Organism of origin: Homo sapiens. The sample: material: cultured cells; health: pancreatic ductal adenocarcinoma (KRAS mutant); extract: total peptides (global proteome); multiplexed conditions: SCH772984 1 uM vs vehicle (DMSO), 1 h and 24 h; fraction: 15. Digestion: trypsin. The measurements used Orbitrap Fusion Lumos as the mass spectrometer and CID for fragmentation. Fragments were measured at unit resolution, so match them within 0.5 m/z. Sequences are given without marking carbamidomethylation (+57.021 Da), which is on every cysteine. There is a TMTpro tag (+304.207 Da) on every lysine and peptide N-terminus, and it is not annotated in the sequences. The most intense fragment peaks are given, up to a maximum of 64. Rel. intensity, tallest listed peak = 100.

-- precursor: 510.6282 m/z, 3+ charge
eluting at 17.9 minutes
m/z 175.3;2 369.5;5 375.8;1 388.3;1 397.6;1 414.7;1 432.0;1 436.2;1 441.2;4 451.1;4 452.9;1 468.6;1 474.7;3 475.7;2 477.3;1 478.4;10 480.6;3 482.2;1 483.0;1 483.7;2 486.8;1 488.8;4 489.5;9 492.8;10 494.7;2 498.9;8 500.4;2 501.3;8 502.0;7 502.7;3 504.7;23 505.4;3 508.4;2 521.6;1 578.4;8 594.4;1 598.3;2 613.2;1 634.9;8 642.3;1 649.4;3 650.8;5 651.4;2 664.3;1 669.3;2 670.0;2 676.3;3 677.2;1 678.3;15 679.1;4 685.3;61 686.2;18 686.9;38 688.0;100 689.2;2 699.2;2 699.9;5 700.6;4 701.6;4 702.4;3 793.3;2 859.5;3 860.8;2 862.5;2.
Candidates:
* KGSCNLSR 0.99
Chemical formula: C51[13C]14H114N16[15N]4O19S
Monoisotopic mass: 1528.8641 Da
Precursor mass error: -0.9 ppm
Bonds covered: 6 of 7
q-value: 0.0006
Observed mass: 1528.863 Da
Interpreted peaks: 504.7 precursor-18(3+), 678.3 b7(2+), 489.5 y4, 634.9 b6(2+), 578.4 b5(2+), 649.4 y5, 793.3 y7